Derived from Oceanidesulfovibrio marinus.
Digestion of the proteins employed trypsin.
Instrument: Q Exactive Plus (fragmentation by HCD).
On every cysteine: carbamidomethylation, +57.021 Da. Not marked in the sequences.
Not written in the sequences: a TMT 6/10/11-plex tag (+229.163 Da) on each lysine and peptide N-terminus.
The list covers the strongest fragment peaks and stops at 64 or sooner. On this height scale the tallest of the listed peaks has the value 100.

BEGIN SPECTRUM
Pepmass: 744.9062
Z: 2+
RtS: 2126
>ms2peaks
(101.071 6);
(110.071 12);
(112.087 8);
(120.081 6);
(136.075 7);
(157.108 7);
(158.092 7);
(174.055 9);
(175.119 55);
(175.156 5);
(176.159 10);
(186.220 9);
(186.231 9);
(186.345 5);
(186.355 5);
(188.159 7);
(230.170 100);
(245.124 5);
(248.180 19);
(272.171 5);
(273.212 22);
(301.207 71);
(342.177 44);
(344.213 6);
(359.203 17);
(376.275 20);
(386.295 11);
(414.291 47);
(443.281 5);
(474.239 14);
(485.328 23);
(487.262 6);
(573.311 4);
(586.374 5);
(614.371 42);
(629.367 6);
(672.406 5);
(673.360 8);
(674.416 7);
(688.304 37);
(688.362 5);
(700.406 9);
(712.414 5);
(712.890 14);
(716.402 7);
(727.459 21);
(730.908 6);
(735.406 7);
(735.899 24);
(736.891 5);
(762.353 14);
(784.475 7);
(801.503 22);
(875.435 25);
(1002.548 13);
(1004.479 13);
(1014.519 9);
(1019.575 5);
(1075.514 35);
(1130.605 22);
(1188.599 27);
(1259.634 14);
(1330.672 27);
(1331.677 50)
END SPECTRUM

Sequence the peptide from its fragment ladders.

The precursor is at m/z 744.9062, its charge is 2+, and its neutral mass is 1487.798 Da.

The y series goes from the C-terminus, and its starting value is water plus a proton (19.018):
y1 175.119: +156.101 = R
y3 359.203: +184.084 = possibly P + S
y4 487.262: +128.059 = Q
y6 762.353: +275.091 = possibly M(+15.99) + Q
y7 875.435: +113.082 = L/I
y8 1004.479: +129.044 = E
y9 1075.514: +71.035 = A
y10 1188.599: +113.085 = L/I
From the last y ion to the intact peptide (MH+): 300.21 = A with the terminal +229.16

b series, read from the N-terminus, beginning at a proton (1.007):
b1 301.207: +300.200 = A with the terminal +229.16
b2 414.291: +113.084 = L/I
b3 485.328: +71.037 = A
b4 614.371: +129.043 = E
b5 727.459: +113.088 = L/I
b6 784.475: +57.016 = G
b 1002.548: +218.073 = possibly A + M(+15.99), or M + S
b 1130.605: +128.057 = Q
From: last b ion; to: whole peptide (MH+ - H2O); difference: 340.19 = a gap of unknown composition

Sequence with mass gaps: ALAELG(218.073 Da)Q(184.084 Da)R. I and L are not distinguished.

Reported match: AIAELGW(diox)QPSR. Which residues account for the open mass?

218.073: W(diox), 218.069 by calculation
184.084: PS, 184.085 by calculation
The peptide's calculated mass is 1487.794 Da.

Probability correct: 0.90
Fragment ions: 101.07 (immonium Q); 112.09 (immonium R-NH3); 157.11 (y(1)-H2O); 158.09 (y(1)-NH3); 175.12 (y(1)); 230.17 (cleaved tag); 245.12 (y(2)-NH3); 273.21 (a(1)); 301.21 (b(1)); 342.18 (y(3)-NH3); 359.20 (y(3)); 386.30 (a(2)); 414.29 (b(2)); 485.33 (b(3)); 487.26 (y(4)); 586.37 (a(4)); 614.37 (b(4)); 688.30 (y(5)-NH3); 727.46 (b(5)); 735.90 (prec-H2O++); 762.35 (y(6)); 784.48 (b(6)); 875.44 (y(7)); 1002.55 (b(7)); 1004.48 (y(8)); 1075.51 (y(9)); 1130.61 (b(8)); 1188.60 (y(10))